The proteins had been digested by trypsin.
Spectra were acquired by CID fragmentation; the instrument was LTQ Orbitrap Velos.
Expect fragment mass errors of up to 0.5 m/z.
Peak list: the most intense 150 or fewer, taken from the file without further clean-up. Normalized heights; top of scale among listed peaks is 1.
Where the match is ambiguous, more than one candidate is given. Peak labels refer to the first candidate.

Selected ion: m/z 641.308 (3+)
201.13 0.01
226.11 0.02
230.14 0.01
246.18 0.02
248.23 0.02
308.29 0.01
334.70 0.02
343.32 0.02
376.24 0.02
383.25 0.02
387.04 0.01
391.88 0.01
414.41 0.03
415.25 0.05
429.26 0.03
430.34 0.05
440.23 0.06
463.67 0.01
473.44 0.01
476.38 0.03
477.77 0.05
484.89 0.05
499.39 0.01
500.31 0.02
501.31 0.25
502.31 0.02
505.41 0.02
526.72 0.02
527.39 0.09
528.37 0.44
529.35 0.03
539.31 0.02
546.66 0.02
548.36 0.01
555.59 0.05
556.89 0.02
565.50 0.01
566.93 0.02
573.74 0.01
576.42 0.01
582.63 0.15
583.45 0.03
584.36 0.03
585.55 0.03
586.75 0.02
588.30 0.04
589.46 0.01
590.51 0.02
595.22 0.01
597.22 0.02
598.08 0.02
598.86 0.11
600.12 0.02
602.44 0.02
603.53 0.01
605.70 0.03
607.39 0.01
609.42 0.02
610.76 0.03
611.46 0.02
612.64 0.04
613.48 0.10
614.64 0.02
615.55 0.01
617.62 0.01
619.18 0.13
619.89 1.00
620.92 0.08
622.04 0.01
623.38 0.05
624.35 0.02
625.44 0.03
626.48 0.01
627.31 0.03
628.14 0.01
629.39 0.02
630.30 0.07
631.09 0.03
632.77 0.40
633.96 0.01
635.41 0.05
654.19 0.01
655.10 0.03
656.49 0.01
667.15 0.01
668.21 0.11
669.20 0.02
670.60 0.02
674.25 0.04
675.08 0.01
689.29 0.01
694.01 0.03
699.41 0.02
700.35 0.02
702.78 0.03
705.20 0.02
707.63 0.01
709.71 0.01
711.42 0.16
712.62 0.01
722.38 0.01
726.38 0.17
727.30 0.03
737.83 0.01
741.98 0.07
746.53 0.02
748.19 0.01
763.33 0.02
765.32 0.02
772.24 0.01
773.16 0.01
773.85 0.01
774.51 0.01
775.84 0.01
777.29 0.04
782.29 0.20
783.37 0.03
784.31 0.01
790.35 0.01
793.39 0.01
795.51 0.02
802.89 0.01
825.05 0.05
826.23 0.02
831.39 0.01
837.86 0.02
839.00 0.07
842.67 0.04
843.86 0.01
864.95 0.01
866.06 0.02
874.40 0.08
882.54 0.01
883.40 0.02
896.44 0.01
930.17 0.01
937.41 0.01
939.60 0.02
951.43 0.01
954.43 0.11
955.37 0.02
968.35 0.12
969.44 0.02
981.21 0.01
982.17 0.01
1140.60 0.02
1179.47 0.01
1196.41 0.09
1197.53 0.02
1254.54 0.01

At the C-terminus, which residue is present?
That is arginine (R).

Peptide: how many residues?
The peptide is 13 residues long.

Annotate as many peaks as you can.
mz,ion
383.25,y3+ +HAR
440.23,y4+ +G
668.21,y5+ +C[Nethylmaleimide]
782.29,y6+ +N
968.35,y7+ +W
1196.41,y8+ +C[Nethylmaleimide]
598.86,y8++
711.42,y10++ +PQ
430.34,b2+ +[TMT6plex]-SI
501.31,b3+ +A
726.38,b5+ +PQ
954.43,b6+ +C[Nethylmaleimide]
477.77,b6++
1140.60,b7+ +W
839.00,b11++
874.40,b12++ +A
619.18,b8-H2O++ or b8-NH3++
502.31,b3+ 13C
669.20,y5+ 13C
727.30,b5+ 13C
783.37,y6+ 13C
955.37,b6+ 13C
969.44,y7+ 13C
1197.53,y8+ 13C

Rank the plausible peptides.
1. [TMT6plex]-SIAPQC[Nethylmaleimide]WNC[Nethylmaleimide]GHAR (confidence 99%)